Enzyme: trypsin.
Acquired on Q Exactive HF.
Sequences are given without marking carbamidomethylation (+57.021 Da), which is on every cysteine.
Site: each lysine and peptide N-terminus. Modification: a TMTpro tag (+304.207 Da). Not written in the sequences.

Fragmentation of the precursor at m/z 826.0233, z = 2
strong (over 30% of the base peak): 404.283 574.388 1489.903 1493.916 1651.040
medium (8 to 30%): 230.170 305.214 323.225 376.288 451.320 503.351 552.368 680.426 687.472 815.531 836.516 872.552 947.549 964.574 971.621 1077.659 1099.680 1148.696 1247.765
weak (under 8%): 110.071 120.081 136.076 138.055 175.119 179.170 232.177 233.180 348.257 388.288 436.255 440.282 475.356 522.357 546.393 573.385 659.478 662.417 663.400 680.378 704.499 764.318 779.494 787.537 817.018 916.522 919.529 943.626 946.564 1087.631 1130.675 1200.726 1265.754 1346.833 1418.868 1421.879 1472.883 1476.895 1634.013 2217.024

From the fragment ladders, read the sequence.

With m/z 826.0233 and charge 2+, the precursor has a neutral mass of 1650.032 Da.

y ions: C-terminus first, starting mass water plus a proton (19.018):
y1 451.320: +432.302 = K(+304.21)
y2 552.368: +101.048 = T
y3 680.426: +128.058 = Q
y4 779.494: +99.068 = V
y5 836.516: +57.022 = G
y6 964.574: +128.058 = Q
y7 1077.659: +113.085 = L/I
y8 1148.696: +71.037 = A
y9 1247.765: +99.069 = V
The last y ion falls 403.27 short of MH+, which corresponds to V with the terminal +304.21

b ladder from the N-terminus, baseline proton = 1.007:
b1 404.283: +403.276 = V with the terminal +304.21
b2 503.351: +99.068 = V
b3 574.388: +71.037 = A
b4 687.472: +113.084 = L/I
b5 815.531: +128.059 = Q
b6 872.552: +57.021 = G
b7 971.621: +99.069 = V
b8 1099.680: +128.059 = Q
b9 1200.726: +101.046 = T
Remainder from the last b ion to MH+ minus water: 432.30 = K(+304.21)

The peptide comes out as VVAIQGVQTK, calculated mass 1650.033 Da. Note that the steps do not separate L from I.

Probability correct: 99%
Peak labels: {"intact tag": 305.214, "a1": 376.288, "b1": 404.283, "y1": 451.320, "a2": 475.356, "b2": 503.351, "a3": 546.393, "y2": 552.368, "b3": 574.388, "a4": 659.478, "y3-H2O": 662.417, "y3-NH3": 663.400, "y3": 680.426, "b4": 687.472, "y4": 779.494, "a5": 787.537, "b5": 815.531, "p-H2O++": 817.018, "y5": 836.516, "b6": 872.552, "a7": 943.626, "y6-H2O": 946.564, "y6-NH3": 947.549, "y6": 964.574, "b7": 971.621, "y7": 1077.659, "b8": 1099.680, "y8-H2O": 1130.675, "y8": 1148.696, "b9": 1200.726, "y9": 1247.765, "p": 1651.040}